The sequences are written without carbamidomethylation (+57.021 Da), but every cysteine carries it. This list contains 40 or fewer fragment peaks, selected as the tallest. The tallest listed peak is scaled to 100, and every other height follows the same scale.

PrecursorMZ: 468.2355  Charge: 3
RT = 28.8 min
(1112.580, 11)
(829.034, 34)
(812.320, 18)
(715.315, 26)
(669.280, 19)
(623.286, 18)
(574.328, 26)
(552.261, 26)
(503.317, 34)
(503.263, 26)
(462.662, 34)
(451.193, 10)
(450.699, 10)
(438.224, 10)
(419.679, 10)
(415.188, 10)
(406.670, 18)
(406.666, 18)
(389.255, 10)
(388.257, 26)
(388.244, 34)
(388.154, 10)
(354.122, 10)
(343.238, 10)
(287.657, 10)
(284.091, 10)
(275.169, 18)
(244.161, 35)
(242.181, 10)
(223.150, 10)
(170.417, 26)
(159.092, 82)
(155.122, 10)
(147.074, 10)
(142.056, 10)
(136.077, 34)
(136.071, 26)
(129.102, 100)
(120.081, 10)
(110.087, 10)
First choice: WIHDYNADLKQ
Estimated confidence: 90%
Could also be: -
Mods: none | Formula: C64H91N17O19 | Calculated monoisotopic mass: 1401.6677 Da | Intensity explained: 41% | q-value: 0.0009 | Stretches of unproven order: W1-D4
Peaks accounted for: 136.077 imm. Y, 147.074 y1, 159.092 imm. W, 275.169 y2, 287.657 y5++, 388.257 y3, 389.255 y3 isotope, 406.670 b6-NH3++, 415.188 b6++, 450.699 b7++, 451.193 b7++ isotope, 503.263 y4, 552.261 b4, 574.328 y5, 715.315 b5, 812.320 b6-NH3

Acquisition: This one is from Vitis vinifera. Protein digestion was performed with trypsin. Instrument for these spectra: TripleTOF 6600.